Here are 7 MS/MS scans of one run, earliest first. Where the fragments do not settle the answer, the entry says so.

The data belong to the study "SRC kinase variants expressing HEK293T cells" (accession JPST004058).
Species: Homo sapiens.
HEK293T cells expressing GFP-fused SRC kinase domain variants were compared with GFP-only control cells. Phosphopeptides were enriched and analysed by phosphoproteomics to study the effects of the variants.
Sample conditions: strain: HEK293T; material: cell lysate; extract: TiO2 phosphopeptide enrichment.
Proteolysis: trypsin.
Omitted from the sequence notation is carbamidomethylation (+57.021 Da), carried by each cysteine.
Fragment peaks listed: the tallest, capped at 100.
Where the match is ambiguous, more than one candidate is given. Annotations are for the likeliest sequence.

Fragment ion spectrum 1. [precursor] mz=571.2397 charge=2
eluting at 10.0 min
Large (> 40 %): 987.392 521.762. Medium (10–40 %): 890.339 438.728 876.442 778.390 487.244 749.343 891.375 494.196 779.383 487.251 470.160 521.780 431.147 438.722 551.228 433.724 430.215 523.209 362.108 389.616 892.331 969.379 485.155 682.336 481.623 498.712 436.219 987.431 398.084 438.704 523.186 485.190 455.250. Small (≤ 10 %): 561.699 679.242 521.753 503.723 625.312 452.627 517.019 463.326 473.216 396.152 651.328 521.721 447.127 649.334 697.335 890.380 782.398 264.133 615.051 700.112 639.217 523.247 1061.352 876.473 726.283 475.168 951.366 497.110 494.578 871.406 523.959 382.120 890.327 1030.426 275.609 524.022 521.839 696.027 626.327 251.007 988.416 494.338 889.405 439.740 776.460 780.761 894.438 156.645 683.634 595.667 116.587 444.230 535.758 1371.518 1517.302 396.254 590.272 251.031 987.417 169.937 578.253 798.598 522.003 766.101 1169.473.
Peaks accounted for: 436.219: b5, 485.190: y9-H2O^2+, 494.196: y9^2+, 639.217: int PPSY[Phospho]GG, 679.242: b6, 890.339: y8, 969.379: y9-H2O, 987.392: y9
Matches:
* GPPPSY[Phospho]GGSSR (confidence 90%)
Calculated monoisotopic mass: 1140.4601 Da
Residues whose order the peaks leave open: G1-P2, P4-S5, G7-R11

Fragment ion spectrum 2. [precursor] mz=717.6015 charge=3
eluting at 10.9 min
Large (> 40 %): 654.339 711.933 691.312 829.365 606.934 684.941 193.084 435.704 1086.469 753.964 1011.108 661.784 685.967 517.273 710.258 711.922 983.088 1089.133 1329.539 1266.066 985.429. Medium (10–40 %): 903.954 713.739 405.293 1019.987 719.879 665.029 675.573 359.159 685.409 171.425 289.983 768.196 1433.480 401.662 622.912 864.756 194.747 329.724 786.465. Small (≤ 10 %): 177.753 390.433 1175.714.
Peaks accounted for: 435.704: y7^2+, 517.273: y4, 654.339: y5, 684.941: precursor-H3PO4^3+, 711.922: precursor-NH3^3+, 985.429: y8, 1086.469: y9
Matches:
* DSGHEES[Phospho]DQTDSEHDVQR (confidence 45%)
* DS[Phospho]GHEESDQTDSEHDVQR (confidence 40%)
The fragments leave the site open.

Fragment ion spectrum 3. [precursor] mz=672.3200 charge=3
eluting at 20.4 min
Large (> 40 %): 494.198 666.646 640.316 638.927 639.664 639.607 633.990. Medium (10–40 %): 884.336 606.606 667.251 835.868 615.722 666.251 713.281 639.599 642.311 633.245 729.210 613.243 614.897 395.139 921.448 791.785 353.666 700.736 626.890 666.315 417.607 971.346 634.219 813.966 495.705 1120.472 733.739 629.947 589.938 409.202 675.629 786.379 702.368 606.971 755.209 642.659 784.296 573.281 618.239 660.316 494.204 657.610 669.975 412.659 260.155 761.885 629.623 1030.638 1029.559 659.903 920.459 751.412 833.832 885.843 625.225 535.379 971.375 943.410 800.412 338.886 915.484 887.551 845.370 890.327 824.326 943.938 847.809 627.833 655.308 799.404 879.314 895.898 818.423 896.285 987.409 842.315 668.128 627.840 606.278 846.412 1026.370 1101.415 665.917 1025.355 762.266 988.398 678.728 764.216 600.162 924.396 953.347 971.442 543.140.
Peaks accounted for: 494.198: b4, 629.623: y15^3+, 639.664: precursor-H3PO4^3+, 666.315: precursor-H2O^3+, 666.646: precursor-NH3^3+, 799.404: b14^2+, 800.412: b7-H2O, 818.423: b7, 835.868: y13-H2O^2+, 846.412: y14-H3PO4^2+, 890.327: y6, 915.484: b8, 943.938: y15^2+, 987.409: y7
Matches:
* KPTS[Phospho]PVKPIPQNTEY[Phospho]R (confidence 75%)
* KPT[Phospho]SPVKPIPQNTEY[Phospho]R (confidence 10%)
* KPTS[Phospho]PVKPIPQNT[Phospho]EYR (confidence 10%)
The fragments leave the site open.

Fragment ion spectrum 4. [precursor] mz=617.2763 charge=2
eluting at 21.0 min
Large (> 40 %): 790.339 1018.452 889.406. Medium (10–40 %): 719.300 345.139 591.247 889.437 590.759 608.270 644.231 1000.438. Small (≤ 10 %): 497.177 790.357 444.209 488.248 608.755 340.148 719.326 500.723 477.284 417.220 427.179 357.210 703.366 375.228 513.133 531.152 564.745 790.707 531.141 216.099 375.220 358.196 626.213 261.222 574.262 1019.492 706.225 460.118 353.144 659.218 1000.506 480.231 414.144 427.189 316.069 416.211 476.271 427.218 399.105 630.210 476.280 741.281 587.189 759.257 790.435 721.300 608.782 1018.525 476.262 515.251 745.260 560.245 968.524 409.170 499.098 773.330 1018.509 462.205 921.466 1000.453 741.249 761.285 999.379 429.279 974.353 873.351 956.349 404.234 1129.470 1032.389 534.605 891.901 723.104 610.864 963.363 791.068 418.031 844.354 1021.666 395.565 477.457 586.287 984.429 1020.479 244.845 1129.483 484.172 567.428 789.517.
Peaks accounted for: 216.099: b2, 345.139: b3, 357.210: y3-H2O, 358.196: y3-NH3, 375.220: y3, 414.144: int VAY[Phospho], 416.211: a4, 427.179: b4-NH3, 444.209: b4, 476.271: y4, 500.723: y8-H2O^2+, 515.251: b5, 531.152: int AY[Phospho]TD, 564.745: y9-H2O^2+, 608.270: precursor-H2O^2+, 608.755: precursor-NH3^2+, 719.300: y5, 741.249: b6-NH3, 790.339: y6, 889.406: y7, 956.349: b8-H2O, 974.353: b8, 1000.438: y8-H2O, 1018.452: y8, 1129.483: y9-NH3
Matches:
* SQEVAY[Phospho]TDIK (confidence 99%)
Calculated monoisotopic mass: 1232.5326 Da
Residues whose order the peaks leave open: S1-Q2, I9-K10

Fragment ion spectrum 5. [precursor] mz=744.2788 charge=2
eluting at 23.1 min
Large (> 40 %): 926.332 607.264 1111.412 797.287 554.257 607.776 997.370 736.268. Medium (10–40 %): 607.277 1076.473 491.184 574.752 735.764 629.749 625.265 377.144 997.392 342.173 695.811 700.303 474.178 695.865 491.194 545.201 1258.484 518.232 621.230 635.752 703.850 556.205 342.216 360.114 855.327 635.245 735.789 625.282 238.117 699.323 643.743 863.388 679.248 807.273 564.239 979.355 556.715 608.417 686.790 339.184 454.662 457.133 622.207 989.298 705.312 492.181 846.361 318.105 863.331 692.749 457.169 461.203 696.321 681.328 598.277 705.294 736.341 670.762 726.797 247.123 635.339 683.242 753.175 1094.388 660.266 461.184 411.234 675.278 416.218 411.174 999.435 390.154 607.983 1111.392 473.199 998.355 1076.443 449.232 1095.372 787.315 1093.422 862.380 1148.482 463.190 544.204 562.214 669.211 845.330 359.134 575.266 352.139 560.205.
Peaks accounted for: 359.134: b3-H2O, 360.114: b3-NH3, 377.144: b3, 454.662: y6-H2O^2+, 491.184: b4, 545.201: b5-NH3, 554.257: y4, 556.205: y8^2+, 621.230: y9-NH3^2+, 629.749: y9^2+, 735.764: precursor-NH3^2+, 736.268: precursor-NH3^2+ isotope, 797.287: y5, 926.332: y6, 979.355: y7-H2O, 997.370: y7, 1094.388: y8-NH3, 1111.412: y8, 1258.484: y9
Matches:
* NDFNAEY[Phospho]SEYR (confidence 95%)
Calculated monoisotopic mass: 1486.5402 Da
Residues whose order the peaks leave open: N1-D2, S8-R11

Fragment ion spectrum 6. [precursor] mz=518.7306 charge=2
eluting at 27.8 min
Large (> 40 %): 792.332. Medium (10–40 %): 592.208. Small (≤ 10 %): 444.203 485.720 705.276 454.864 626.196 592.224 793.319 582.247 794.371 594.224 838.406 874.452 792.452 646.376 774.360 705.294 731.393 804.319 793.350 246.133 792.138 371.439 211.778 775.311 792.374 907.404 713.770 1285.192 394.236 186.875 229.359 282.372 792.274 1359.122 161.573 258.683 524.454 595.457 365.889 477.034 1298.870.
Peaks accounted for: 444.203: y7-H2O^2+, 592.208: y4, 705.294: y5, 775.311: b6, 792.332: y6
Matches:
* MISLSY[Phospho]SR (confidence 90%)
Calculated monoisotopic mass: 1035.4460 Da
Residues whose order the peaks leave open: M1-I2, S5-Y6, S7-R8

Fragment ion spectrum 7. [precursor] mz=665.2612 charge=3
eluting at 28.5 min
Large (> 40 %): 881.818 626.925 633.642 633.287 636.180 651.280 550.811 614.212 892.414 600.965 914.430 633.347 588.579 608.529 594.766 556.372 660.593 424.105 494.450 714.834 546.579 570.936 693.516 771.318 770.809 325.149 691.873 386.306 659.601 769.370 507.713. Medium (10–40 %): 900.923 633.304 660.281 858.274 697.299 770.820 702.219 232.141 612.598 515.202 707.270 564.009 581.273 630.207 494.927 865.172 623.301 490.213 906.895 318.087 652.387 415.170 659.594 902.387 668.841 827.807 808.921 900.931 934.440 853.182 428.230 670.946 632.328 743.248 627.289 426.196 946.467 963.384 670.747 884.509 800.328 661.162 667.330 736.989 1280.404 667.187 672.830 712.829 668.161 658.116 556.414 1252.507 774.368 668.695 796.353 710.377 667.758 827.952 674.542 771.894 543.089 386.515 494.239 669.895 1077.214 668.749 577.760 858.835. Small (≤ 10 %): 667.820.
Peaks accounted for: 232.141: y2, 318.087: b3, 494.239: y4, 581.273: y5, 588.579: y13^3+, 626.925: y14^3+, 659.594: precursor-NH3^3+, 707.270: b10^2+, 743.248: b6, 881.818: b13^2+
Matches:
* DDSYFDRY[Phospho]RDSFDGR (confidence 55%)
* DDSY[Phospho]FDRYRDSFDGR (confidence 30%)
The fragments leave the site open.